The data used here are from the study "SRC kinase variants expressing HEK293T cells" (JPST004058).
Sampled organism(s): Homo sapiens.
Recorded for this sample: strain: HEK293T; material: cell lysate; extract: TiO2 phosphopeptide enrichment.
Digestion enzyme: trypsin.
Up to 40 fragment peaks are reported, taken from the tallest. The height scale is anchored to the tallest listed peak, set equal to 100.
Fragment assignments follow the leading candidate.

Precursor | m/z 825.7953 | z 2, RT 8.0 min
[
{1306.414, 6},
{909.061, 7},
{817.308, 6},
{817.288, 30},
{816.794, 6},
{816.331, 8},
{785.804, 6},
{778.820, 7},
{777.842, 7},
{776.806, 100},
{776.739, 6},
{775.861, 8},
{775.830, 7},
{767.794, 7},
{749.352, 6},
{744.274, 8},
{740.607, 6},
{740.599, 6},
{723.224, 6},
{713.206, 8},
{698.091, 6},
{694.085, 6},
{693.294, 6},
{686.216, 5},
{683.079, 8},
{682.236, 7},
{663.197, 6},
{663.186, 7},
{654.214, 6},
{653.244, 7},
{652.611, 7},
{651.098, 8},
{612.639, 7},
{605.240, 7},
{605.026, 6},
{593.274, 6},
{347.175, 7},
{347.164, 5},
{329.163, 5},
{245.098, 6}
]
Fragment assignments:
654.214  b_10-H3PO4^2
686.216  b_5
723.224  y_5
776.806  p-H3PO4^2
816.794  p-H2O^2
817.288  p-NH3^2
Peptide matches:
1. KS(ph)M(ox)DQELDT(ph)T(ph)VK (confidence 0.45)
Observed mass: 1649.576 Da